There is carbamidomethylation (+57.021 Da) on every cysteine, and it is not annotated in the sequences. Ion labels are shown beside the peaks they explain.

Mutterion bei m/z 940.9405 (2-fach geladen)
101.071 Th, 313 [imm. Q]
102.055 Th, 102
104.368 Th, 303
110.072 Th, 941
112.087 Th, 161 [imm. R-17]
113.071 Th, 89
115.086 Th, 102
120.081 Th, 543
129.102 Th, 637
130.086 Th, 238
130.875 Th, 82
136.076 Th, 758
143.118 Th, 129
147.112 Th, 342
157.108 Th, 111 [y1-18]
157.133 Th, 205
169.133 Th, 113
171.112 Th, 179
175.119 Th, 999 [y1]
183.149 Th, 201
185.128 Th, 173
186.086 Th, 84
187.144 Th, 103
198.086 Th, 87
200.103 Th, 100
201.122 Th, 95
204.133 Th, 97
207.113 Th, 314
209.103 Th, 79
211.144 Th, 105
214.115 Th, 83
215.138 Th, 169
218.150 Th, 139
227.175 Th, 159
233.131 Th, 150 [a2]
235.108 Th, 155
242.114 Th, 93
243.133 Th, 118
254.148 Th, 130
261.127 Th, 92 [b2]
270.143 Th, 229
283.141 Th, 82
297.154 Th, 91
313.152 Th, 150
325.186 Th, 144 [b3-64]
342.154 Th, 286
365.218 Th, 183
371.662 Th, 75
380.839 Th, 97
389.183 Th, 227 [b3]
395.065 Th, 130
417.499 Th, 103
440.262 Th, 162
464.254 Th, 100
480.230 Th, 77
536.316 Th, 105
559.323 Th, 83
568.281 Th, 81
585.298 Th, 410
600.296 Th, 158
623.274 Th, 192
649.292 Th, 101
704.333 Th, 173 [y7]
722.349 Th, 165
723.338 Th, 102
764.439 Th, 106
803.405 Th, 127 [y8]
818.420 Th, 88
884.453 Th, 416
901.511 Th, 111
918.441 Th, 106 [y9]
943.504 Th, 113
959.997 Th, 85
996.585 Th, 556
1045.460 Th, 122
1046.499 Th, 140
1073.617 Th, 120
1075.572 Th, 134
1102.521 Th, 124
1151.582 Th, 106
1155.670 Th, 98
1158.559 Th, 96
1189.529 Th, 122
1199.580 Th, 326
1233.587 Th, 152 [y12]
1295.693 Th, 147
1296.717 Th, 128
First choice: M(ox)IQMQTTLDVADNTGAR
ID confidence: very likely, 90%
Modified residues: oxidation on M1; Calculated mass: 1879.8768 Da; Precursor error: -5.5 ppm; Matched intensity: 17%; Taxon: Bordetella bronchiseptica

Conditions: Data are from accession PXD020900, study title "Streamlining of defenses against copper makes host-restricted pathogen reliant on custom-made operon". The sample analysed here came from Bordetella bronchiseptica. The sample: material: cells; medium: Stainer-Scholte medium. The proteins were cleaved with trypsin. Instrument of acquisition: Q Exactive.